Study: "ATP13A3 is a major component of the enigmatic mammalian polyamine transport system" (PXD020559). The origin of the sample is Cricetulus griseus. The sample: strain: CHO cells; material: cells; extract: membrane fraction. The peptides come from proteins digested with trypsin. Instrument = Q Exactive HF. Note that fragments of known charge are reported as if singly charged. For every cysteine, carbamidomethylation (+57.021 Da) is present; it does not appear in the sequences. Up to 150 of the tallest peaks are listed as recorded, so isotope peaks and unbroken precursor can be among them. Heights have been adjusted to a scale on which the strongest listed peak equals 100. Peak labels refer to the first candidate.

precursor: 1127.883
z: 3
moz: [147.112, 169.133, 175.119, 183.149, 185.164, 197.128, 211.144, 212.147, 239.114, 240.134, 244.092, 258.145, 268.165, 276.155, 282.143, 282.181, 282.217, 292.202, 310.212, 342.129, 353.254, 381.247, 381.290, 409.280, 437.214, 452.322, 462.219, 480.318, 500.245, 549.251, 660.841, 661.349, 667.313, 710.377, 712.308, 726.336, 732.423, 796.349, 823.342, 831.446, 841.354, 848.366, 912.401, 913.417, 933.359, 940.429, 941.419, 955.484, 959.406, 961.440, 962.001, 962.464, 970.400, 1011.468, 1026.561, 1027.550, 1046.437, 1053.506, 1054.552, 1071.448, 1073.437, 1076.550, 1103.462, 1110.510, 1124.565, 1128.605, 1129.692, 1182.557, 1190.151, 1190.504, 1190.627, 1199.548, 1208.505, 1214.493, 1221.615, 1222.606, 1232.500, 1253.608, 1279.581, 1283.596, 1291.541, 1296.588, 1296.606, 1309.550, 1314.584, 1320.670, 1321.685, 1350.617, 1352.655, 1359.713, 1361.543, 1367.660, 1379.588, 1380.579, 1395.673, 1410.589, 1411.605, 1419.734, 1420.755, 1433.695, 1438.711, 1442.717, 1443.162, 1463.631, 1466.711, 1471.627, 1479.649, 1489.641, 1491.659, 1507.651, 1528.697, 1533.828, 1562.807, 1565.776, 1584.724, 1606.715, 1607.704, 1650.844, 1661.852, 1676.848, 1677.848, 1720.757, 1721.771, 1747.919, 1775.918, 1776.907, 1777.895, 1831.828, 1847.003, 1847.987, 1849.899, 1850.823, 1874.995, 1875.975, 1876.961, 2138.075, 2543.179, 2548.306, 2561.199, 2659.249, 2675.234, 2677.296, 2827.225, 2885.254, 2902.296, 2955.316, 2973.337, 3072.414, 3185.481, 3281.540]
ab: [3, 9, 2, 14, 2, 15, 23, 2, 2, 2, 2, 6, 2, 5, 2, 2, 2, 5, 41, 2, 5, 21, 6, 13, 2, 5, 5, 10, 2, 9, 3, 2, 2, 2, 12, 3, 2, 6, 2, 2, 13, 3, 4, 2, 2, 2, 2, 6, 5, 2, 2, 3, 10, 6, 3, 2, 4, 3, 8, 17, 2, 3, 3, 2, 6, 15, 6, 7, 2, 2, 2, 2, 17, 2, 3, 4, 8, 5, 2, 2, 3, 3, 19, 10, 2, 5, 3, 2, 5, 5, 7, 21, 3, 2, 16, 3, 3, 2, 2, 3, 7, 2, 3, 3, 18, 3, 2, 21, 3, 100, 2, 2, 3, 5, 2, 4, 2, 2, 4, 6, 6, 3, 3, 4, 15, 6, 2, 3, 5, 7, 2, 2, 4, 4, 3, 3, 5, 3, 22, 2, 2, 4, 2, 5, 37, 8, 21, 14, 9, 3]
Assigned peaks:
  147.112 y1
  276.155 y2
  462.219 y4
  549.251 y5
  712.308 y6
  841.354 y7
  970.400 y8
  1071.448 y9
  1208.505 y10
  1309.550 y11
  1410.589 y12
  1507.651 y13
  1606.715 y14
  1720.757 y15
  2561.199 y22
  2902.296 y25
  2973.337 y26
  3072.414 y27
  3185.481 y28
  197.128 b2
  310.212 b3
  409.280 b4
  480.318 b5
  1320.670 b12
  660.841 b12(2+)
  1419.734 b13
  710.377 b13(2+)
  1661.852 b15
  831.446 b15(2+)
  1775.918 b16
  1874.995 b17
  258.145 y2-18
  823.342 y7-18
  1190.504 y10-18
  1291.541 y11-18
  1489.641 y13-18
  2543.179 y22-18
  2885.254 y25-17
  1443.162 y25-17(2+)
  2955.316 y26-18
  1584.724 y28-17(2+)
  292.202 b3-18
  169.133 a2
  282.217 a3
  452.322 a5
  1747.919 a16
  183.149 int PL-28
  211.144 int PL
  239.114 int TH
  244.092 int EN
  268.165 int VAP
  342.129 int PED
  381.247 int PLVA
  437.214 int PTTH
  500.245 int DLRD
  726.336 int PEDLRD
  212.147 int PL M+1
  1321.685 b12 M+1
  1721.771 y15 M+1
  1776.907 b16 M+1
Leading candidate: VPLVAPEDLRDDVIENVPTTHTEEYSGEEK, 0.99
Mods: none
Elemental formula: C146H229N37O55
Calculated monoisotopic mass: 3380.6260 Da
Explained intensity: 62%
Bond coverage: 21 of 29
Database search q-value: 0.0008
Neutral mass: 3380.627 Da
Stretches of unproven order: V1-P2, P6-D8, L9-D12, I14-E15, G27-E28